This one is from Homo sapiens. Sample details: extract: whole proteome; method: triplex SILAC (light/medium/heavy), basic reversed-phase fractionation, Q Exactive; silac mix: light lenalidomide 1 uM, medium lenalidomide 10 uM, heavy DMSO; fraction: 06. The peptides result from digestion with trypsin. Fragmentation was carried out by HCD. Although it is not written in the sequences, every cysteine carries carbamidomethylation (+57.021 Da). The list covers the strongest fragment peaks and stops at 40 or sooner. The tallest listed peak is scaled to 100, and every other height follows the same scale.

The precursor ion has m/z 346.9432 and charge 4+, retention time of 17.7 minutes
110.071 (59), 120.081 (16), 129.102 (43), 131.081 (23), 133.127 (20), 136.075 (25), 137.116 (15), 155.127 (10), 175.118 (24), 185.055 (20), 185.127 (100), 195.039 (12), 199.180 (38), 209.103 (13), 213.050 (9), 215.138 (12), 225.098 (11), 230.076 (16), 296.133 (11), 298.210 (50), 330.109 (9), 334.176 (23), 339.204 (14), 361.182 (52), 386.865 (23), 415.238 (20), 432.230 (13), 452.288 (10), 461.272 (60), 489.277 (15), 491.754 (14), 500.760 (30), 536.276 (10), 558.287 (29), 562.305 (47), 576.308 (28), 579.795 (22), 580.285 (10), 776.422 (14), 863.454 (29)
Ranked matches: {"LISAHSSLSKGER": "99%"}
Mass error: -2.4 ppm
Matched intensity: 41%
Protein: E3 ubiquitin-protein ligase MYCBP2 (MYCBP2, O75592)
Precursor neutral mass: 1383.744 Da
Peak annotations:
110.071 59 Imm-H
120.081 16 none
129.102 43 none
131.081 23 none
133.127 20 none
136.075 25 none
137.116 15 none
155.127 10 none
175.118 24 y1
185.055 20 none
185.127 100 none
195.039 12 none
199.180 38 a2
209.103 13 none
213.050 9 none
215.138 12 none
225.098 11 none
230.076 16 none
296.133 11 int. SAH
298.210 50 none
330.109 9 none
334.176 23 y9³⁺
339.204 14 none
361.182 52 y3
386.865 23 y11³⁺
415.238 20 none
432.230 13 y8²⁺
452.288 10 none
461.272 60 none
489.277 15 y4
491.754 14 y9-H2O²⁺
500.760 30 y9²⁺
536.276 10 y10²⁺
558.287 29 none
562.305 47 none
576.308 28 y5
579.795 22 y11²⁺
580.285 10 none
776.422 14 y7
863.454 29 y8